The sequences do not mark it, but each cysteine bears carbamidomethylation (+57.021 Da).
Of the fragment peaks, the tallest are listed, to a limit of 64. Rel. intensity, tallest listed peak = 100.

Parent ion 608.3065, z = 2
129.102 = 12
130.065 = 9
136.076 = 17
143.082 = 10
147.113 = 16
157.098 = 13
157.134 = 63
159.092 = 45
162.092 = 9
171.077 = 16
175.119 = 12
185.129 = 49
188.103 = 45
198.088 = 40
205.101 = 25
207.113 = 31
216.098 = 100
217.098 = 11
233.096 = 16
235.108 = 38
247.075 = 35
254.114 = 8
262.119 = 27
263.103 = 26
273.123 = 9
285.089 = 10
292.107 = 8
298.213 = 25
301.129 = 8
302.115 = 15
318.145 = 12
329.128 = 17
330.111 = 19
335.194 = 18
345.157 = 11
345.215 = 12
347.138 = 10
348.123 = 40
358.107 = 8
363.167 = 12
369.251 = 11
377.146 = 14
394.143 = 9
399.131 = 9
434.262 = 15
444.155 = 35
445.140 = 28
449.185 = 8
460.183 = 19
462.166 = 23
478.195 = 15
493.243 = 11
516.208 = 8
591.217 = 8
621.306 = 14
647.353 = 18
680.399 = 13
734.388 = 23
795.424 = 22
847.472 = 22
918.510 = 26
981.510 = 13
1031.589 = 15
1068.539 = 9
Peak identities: 147.113 -> y(1) | 335.194 -> y(3) | 434.262 -> y(4) | 680.399 -> y(6) | 795.424 -> y(7) | 981.510 -> y(8) | 1068.539 -> y(9) | 235.108 -> b(2) | 129.102 -> y(1)-18 | 217.098 -> b(2)-18 | 207.113 -> a(2) | 159.092 -> imm. W
Leading candidate: FSWDFVVSTK
How sure: 98%
Runners-up: none found
Elemental formula: C59H82N12O16 | Mass error: +1.0 ppm | Backbone bonds with an ion: 7 of 9 | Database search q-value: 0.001 | Termini: one end was not made by the enzyme | Order not shown by the fragments: F5-V6, S8-T9

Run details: The sample was taken from Bombyx mori. Experimental condition: material: whole animal; time: egg, freshly laid (white); stage: egg. Digestion of the proteins employed trypsin. Instrument: Orbitrap Exploris 480, HCD.